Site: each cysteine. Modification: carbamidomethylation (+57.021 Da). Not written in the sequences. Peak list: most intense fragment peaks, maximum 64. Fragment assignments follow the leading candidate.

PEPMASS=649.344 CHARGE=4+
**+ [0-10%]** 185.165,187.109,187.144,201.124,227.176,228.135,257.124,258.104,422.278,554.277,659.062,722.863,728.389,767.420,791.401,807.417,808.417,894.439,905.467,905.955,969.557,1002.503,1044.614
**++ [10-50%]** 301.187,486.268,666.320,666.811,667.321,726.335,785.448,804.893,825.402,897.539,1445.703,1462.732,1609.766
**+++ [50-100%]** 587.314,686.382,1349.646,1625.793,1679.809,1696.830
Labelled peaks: y3 301.187, y5 486.268, y6 587.314, y7 686.382, y8 785.448, b11 1349.646, b12 1462.732, b13 1625.793, b14 1696.830, b15 2+ 905.467, b11-H2O 2+ 666.320, b11-NH3 2+ 666.811, b12-NH3 1445.703, b12-H2O 2+ 722.863, b13-NH3 2+ 804.893, b14-NH3 1679.809, internal VT 201.124, internal LI 227.176, internal LN 228.135
Ranking: {"QLIEHLNRDDDIYALVVTGQGPK": "90%"}
Modifications: none
Formula: C114H184N32O37
Explained intensity: 79%
Bonds covered: 9 of 22
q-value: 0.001
Order not shown by the fragments: Q1-D11, G19-Q20, G21-K23

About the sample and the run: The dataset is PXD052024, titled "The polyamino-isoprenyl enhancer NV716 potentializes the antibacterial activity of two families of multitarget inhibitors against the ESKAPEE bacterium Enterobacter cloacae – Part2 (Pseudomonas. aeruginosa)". Species of origin: Pseudomonas aeruginosa BWHPSA046. Experimental condition: strain: PAO1; material: total cell lysate; extract: streptavidin enrichment of desthiobiotin-clicked proteins. Proteolysis was carried out with trypsin. Instrument: Q Exactive Plus. Fragments with a clear isotope pattern were recalculated as singly charged ions.